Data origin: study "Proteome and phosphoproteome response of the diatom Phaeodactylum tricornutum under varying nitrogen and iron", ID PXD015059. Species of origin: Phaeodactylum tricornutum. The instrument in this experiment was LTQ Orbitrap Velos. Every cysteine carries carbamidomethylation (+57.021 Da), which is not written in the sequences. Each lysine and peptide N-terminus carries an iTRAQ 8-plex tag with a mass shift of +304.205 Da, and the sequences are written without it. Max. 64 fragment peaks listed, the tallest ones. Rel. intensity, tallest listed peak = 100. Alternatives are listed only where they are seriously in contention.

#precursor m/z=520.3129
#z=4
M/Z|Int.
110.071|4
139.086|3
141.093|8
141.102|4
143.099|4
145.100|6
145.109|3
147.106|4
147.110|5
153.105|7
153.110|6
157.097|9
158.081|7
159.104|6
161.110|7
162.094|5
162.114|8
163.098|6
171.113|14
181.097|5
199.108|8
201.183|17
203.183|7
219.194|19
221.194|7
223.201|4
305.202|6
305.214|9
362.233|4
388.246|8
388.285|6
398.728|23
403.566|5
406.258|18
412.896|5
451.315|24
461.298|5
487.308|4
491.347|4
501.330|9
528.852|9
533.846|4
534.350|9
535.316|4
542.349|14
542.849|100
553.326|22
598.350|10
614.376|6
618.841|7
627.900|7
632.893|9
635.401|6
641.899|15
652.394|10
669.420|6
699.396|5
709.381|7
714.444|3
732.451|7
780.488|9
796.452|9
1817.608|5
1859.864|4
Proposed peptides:
- TFVKPTPTM[Oxidation]K 99%
Calculated mass: 2077.2374 Da
Mass error: -7.1 ppm
Matched intensity: 52%
Bond coverage: 8 of 9
Observed mass: 2077.222 Da
Explained peaks:
542.85,b4++
451.32,y1
398.73,y4++
553.33,b2
406.26,b1
641.90,b6++
171.11,int(PT-CO)
652.39,b3
598.35,y2
632.89,b6-H2O++
534.35,y2-CH4SO
305.21,whole tag
796.45,y4
199.11,int(PT)
732.45,y4-CH4SO
635.40,y3-CH4SO
699.40,y3
181.10,int(PT-H2O)
535.32,b2-H2O
533.85,b4-H2O++